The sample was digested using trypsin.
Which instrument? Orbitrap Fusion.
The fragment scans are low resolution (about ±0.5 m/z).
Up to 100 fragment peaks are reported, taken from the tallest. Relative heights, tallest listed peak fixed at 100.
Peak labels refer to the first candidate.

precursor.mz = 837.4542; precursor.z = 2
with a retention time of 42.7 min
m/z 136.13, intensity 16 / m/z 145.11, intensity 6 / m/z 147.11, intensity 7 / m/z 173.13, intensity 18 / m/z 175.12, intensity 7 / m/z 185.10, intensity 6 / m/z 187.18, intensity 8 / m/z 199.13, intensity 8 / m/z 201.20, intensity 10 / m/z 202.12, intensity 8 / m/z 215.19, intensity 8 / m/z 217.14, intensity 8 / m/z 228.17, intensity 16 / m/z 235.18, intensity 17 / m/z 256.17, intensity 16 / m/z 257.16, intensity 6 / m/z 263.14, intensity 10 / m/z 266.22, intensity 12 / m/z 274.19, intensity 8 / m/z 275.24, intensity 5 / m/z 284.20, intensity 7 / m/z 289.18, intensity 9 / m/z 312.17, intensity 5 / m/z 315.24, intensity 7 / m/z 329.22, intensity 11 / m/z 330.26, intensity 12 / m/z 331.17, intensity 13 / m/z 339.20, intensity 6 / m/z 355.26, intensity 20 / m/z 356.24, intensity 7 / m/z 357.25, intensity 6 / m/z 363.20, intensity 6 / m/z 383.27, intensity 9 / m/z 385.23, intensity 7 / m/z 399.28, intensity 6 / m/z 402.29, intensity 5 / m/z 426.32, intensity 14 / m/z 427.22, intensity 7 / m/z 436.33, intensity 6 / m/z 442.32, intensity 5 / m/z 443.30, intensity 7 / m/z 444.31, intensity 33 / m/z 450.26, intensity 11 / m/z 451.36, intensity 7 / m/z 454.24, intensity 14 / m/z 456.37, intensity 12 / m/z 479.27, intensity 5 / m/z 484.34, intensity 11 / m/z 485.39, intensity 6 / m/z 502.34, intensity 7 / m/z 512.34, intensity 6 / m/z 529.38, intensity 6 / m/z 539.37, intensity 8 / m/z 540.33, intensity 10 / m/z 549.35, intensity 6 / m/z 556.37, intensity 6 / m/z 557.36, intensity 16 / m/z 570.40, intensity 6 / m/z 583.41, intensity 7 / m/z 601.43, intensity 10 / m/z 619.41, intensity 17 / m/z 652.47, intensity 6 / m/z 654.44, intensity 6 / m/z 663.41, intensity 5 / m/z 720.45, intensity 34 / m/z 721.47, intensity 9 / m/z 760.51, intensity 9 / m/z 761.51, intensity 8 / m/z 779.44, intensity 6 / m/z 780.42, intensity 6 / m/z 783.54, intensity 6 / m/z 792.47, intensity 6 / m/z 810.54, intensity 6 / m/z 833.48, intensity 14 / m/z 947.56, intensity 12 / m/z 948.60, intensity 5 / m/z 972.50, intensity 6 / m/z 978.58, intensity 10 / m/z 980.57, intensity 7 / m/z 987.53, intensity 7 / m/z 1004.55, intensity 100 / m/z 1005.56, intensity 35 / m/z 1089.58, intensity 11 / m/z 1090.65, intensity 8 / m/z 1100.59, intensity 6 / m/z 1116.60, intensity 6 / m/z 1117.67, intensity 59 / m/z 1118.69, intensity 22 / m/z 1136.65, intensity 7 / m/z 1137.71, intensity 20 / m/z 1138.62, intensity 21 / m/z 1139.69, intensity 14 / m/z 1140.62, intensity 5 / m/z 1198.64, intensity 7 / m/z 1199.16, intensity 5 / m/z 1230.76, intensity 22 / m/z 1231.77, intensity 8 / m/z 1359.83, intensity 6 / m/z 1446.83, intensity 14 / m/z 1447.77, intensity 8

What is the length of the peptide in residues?
It contains 15 residues.

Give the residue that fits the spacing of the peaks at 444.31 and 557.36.
The observed gap, 113.05, agrees with the residue mass of leucine or isoleucine (L/I), 113.08.

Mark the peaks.
175.12  y1
289.18  y2
402.29  y3
549.35  y4
663.41  y5
720.45  y6
833.48  y7
947.56  y8
1004.55  y9
1117.67  y10
1230.76  y11
1359.83  y12
1446.83  y13
228.17  b2
315.24  b3
444.31  b4
557.36  b5
385.23  y3-17
987.53  y9-17
1100.59  y10-17
426.32  b4-18
539.37  b5-18
540.33  b5-17
652.47  b6-18
529.38  a5
721.47  y6 isotope
948.60  y8 isotope
1005.56  y9 isotope
1118.69  y10 isotope
1231.77  y11 isotope
1447.77  y13 isotope

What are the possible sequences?
INSELIGNLGNFINR
Est. probability: 0.99